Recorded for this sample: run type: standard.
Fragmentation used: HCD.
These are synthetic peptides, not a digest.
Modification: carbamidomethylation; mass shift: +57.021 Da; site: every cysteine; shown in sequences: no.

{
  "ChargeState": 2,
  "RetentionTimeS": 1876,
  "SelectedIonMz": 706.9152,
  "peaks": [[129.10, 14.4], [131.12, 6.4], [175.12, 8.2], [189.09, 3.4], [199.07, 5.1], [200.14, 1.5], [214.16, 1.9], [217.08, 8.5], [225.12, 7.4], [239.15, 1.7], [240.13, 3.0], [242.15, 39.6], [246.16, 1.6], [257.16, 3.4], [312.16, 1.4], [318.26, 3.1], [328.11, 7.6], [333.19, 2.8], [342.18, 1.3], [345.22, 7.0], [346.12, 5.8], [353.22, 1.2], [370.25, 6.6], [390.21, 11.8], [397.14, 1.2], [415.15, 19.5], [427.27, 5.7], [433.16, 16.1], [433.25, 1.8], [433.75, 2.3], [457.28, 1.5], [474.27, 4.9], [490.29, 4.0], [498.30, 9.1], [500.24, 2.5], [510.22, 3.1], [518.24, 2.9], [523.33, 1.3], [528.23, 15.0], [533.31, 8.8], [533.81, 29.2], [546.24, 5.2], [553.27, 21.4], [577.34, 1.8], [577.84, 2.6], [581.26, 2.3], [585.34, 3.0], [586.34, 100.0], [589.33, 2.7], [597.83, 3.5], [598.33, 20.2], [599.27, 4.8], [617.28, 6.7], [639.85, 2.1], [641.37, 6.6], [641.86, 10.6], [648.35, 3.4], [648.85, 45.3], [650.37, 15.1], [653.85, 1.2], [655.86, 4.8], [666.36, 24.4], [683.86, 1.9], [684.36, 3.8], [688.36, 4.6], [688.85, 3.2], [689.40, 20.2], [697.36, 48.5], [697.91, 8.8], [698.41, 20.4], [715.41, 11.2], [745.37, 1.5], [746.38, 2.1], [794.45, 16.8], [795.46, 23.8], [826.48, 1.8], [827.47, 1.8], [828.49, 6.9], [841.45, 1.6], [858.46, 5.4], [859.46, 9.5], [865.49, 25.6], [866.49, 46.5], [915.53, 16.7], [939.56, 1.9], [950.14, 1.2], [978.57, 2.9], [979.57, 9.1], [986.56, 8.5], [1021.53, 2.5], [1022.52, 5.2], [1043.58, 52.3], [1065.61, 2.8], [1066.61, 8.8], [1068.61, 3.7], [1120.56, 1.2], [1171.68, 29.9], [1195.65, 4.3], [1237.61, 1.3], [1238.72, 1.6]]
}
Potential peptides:
- LQKGASLQIEGLR [very strong]
PTMs: none; Calculated mass: 1411.8147 Da; Explained intensity: 38%; Backbone bonds with an ion: 11 of 12; Neutral mass: 1411.816 Da; Residues whose order the peaks leave open: G11-L12
Peak identities: y1 at 175.12; a2 at 214.16; b2-NH3 at 225.12; b2 at 242.15; int KGA at 257.16; y3 at 345.22; b3-NH3 at 353.22; b3 at 370.25; b4 at 427.27; y4 at 474.27; b5 at 498.30; y11-H2O²⁺ at 577.34; y11-NH3²⁺ at 577.84; b6 at 585.34; y11²⁺ at 586.34; y12-H2O²⁺ at 641.37; y12-NH3²⁺ at 641.86; y12²⁺ at 650.37; precursor-H2O²⁺ at 697.91; y6 at 715.41; b8 at 826.48; y7 at 828.49; y8 at 915.53; b9 at 939.56; y9 at 986.56; y10 at 1043.58; b10 at 1068.61; y11 at 1171.68; b12 at 1238.72
Looks chimeric with: DTESIAKLYGSAR (2+), giving b2 at 217.08; y2 at 246.16; y3 at 333.19; b3 at 346.12; y4 at 390.21; b4 at 433.16; b5 at 546.24; y5 at 553.27; b6 at 617.28; y6 at 666.36; b7 at 745.37; y7 at 794.45; b8 at 858.46; y8 at 865.49; y9 at 978.57